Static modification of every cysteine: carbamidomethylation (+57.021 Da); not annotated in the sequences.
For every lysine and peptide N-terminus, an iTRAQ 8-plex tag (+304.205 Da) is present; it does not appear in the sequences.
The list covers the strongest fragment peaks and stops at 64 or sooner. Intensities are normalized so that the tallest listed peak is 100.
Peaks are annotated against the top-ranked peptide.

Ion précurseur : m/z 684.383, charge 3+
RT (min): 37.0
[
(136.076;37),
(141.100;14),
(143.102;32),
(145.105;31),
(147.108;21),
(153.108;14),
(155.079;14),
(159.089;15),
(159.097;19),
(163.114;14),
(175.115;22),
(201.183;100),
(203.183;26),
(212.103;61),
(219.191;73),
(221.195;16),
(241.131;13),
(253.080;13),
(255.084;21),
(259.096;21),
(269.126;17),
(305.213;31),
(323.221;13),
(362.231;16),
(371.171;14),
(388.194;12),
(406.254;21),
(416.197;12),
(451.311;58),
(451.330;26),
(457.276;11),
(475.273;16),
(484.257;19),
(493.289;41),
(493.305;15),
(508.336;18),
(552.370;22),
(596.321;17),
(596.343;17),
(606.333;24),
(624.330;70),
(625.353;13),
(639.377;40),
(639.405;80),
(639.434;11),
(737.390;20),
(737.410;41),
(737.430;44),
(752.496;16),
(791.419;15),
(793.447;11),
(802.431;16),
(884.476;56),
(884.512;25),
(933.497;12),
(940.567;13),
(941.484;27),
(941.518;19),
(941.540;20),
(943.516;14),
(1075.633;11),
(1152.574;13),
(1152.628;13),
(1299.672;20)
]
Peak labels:
269.13	internal GPN
305.21	tag ion
406.25	b1
451.31	y1
475.27	b2-H2O
493.29	b2
552.37	y2
596.34	a3
606.33	b3-H2O
624.33	b3
639.41	y3
737.41	b4
752.50	y4
884.48	b5
941.52	b6
1299.67	b9
Likeliest peptide: TSMLFGPNFISTK
Probability: 0.50
Close rivals: TSMLFGPNFLSTK (confidence 0.50)
Neutral mass: 2050.127 Da

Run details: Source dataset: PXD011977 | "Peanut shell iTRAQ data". Sample from Arachis hypogaea. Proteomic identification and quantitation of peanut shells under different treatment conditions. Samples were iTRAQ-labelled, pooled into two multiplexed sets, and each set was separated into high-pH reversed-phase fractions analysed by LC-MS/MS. Conditions of this sample: run type: fraction series; material: shell; extract: high-pH reversed-phase peptide fraction; itraq channels: mixed treatment conditions. Peptides were produced with trypsin as the protease. Tandem mass spectra were obtained on TripleTOF 5600.